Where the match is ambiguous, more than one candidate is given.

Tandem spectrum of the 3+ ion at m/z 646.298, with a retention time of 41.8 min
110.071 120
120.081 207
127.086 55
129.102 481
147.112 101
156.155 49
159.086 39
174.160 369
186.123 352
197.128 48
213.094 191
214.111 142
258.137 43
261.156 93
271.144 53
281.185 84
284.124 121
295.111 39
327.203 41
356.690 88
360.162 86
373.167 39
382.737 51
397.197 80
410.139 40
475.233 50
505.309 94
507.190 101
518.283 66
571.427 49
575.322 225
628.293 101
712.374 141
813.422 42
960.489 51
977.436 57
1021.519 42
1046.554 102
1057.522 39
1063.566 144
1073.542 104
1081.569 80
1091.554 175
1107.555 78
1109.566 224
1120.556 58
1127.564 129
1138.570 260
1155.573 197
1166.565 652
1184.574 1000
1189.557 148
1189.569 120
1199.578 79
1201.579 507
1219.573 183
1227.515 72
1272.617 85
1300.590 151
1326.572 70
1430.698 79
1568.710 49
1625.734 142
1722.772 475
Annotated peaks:
147.112  y1
261.156  y3
712.374  y8
356.690  y8++
813.422  y9
960.489  y10
1189.557  y13
1430.698  y15
507.190  b4
129.102  y1-H2O
186.123  y2-H2O
1300.590  y14-NH3
110.071  immonium H
120.081  immonium F
Hits:
  PDFM[+15.9949]LQGGDFTHGTGVGGK - very likely, 95%
Modified residues: oxidation on M4
Theoretical neutral mass: 1935.8785 Da
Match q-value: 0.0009
Observed mass: 1935.872 Da

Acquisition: Digest: trypsin.